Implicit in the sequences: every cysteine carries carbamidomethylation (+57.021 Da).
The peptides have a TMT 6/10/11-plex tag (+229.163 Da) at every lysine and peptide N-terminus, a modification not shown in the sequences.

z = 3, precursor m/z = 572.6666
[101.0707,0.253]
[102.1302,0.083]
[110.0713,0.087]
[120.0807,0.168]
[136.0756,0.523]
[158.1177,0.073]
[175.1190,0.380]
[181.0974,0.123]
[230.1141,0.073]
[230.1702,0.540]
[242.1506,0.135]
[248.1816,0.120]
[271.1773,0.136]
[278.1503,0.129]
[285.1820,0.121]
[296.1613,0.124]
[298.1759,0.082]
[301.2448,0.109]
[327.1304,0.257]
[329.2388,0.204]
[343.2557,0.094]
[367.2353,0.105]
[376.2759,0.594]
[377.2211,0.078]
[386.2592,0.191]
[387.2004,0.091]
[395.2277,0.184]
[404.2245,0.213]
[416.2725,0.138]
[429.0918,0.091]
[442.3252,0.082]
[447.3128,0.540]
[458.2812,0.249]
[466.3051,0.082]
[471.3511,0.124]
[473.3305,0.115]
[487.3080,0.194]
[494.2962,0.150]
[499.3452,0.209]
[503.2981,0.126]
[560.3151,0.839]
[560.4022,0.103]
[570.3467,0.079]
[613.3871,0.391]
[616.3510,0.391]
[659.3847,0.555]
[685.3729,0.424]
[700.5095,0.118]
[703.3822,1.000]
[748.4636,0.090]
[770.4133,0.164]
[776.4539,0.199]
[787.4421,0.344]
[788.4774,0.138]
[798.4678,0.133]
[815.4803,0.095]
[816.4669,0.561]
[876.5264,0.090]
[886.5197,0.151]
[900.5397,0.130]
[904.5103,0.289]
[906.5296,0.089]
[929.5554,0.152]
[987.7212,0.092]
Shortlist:
1. SVAESLLQVGVTQR, probability 98%
Chemical formula: C71[13C]4H131N20[15N]O24 | Precursor mass error: -0.0 ppm | Explained intensity: 48% | Bond coverage: 11 of 13 | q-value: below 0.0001 | Observed mass: 1714.978 Da | Order not shown by the fragments: S1-V2, T12-Q13
Annotation: 101.07: Imm-Q, 175.12: y1, 230.11: int(TQ), 230.17: tag ion, 242.15: int(LQ), 387.20: y3-17, 404.22: y3, 416.27: b2, 487.31: b3, 503.30: y4, 560.32: y5, 616.35: b4, 659.38: y6, 685.37: b5-18, 703.38: b5, 770.41: y7-17, 787.44: y7, 788.48: a6, 816.47: b6, 929.56: b7

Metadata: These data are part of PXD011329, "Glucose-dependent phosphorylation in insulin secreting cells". The material is from Rattus norvegicus. The sample: strain: INS-1E; material: cell lysate; medium: Krebs-Ringer bicarbonate HEPES buffer; multiplexed conditions: high glucose 16.7 mM and low glucose 2.5 mM at 5, 30 and 60 min. The proteins were cleaved with trypsin. Source instrument: LTQ Orbitrap Elite.